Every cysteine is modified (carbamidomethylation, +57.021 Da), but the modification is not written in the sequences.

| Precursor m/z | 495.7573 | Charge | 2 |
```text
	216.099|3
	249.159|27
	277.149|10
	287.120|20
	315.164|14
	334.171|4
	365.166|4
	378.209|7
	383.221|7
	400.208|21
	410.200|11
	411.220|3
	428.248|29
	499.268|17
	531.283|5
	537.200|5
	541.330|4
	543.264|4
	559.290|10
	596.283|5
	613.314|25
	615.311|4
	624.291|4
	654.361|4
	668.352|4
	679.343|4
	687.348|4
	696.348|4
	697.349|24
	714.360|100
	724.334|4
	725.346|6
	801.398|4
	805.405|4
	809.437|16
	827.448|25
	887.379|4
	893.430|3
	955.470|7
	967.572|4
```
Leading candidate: YLTNVLMH
P(correct): 50%
Competing matches: YLTNVIMH (50%)
These differ only by I and L, which have the same mass.
Measured neutral mass: 989.500 Da
Ions assigned (first sequence):
m/z 287.12: y2
m/z 400.21: y3
m/z 499.27: y4
m/z 613.31: y5
m/z 714.36: y6
m/z 827.45: y7
m/z 378.21: b3
m/z 596.28: y5-NH3
m/z 696.35: y6-H2O
m/z 809.44: y7-H2O
m/z 249.16: a2
m/z 216.10: internal-TN

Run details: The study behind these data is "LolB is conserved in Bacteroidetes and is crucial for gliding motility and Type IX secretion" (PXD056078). The sample was sourced from Flavobacterium johnsoniae. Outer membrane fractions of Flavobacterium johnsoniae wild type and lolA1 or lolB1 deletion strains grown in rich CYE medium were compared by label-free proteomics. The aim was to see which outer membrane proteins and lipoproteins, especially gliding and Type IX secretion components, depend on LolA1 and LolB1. Digestion enzyme: trypsin. Data acquired on timsTOF Pro.